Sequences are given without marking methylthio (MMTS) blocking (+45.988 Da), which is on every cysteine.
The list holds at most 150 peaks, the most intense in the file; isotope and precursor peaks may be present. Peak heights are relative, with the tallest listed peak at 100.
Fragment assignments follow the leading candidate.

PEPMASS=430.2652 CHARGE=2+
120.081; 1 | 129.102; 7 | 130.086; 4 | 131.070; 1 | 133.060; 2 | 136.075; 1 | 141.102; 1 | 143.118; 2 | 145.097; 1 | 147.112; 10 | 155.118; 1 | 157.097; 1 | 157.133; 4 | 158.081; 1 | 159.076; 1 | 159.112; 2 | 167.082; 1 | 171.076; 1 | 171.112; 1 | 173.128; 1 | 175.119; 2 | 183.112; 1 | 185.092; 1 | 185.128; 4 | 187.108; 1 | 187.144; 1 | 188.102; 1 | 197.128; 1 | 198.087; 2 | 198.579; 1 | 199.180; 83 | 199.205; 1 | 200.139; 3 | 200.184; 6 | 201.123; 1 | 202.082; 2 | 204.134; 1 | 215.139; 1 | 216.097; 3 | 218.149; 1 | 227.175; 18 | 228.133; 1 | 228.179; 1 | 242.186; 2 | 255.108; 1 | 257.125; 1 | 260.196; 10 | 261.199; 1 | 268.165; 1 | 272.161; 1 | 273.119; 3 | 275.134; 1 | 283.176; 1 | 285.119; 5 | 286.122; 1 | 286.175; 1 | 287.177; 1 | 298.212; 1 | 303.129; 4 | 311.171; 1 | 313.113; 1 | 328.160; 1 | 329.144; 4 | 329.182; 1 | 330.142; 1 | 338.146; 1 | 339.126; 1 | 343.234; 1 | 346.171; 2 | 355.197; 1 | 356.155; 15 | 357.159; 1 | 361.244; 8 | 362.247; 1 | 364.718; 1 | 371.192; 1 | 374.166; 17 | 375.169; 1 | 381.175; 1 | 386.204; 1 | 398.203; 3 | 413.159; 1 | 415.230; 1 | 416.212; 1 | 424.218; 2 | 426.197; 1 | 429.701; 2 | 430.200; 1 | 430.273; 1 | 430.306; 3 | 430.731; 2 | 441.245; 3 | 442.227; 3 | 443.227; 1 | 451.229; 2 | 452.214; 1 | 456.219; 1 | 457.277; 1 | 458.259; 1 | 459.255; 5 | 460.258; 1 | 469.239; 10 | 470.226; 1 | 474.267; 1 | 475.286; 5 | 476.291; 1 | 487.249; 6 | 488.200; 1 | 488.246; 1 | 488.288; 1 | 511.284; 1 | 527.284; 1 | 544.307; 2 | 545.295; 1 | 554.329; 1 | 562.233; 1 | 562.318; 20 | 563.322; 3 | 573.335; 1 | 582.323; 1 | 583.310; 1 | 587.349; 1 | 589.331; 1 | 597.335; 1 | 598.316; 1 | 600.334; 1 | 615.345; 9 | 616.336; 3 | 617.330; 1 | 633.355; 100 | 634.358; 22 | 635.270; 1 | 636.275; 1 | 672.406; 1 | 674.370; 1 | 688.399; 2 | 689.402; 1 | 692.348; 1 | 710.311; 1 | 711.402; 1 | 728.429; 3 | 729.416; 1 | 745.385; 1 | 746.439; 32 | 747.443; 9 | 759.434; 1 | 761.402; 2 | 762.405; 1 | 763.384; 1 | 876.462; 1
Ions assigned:
129.102,y1-18
130.086,y1-17
147.112,y1
157.133,internal-LA-28
159.076,internal-AS
185.128,internal-LA
187.144,internal-TL-28
188.102,internal-NT-28
197.128,internal-TL-18
198.087,internal-NT-18
199.180,a2
200.184,a2 M+1
202.082,internal-SN
215.139,internal-TL
216.097,internal-NT
227.175,b2
228.179,b2 M+1
242.186,y2-18
255.108,internal-ASN-18
260.196,y2
261.199,y2 M+1
272.161,internal-LAS
273.119,internal-ASN
285.119,internal-SNT-18
286.122,internal-SNT-18 M+1
298.212,b3
303.129,internal-SNT
311.171,internal-NTL-18
329.182,internal-NTL
343.234,y3-18
361.244,y3
362.247,y3 M+1
364.718,y7-18^2
374.166,internal-ASNT
375.169,internal-ASNT M+1
386.204,internal-LASN
416.212,internal-SNTL
457.277,y4-18
458.259,y4-17
475.286,y4
476.291,y4 M+1
544.307,y5-18
545.295,y5-17
562.318,y5
563.322,y5 M+1
582.323,b6-18
583.310,b6-17
600.334,b6
615.345,y6-18
633.355,y6
634.358,y6 M+1
728.429,y7-18
729.416,y7-17
746.439,y7
747.443,y7 M+1
Peptide: LLASNTLK
Conf.: 0.99
Close rivals: none
Monoisotopic mass: 858.5175 Da
Backbone bonds with an ion: 7 of 7
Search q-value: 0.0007
Source protein: Diacylglycerol kinase (AXG93_3256s1400, A0A176VKG7)
Location: 249-256

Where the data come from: Species: Marchantia polymorpha. The proteins underwent trypsin digestion. Recorded with HCD fragmentation (instrument: Orbitrap Exploris 480).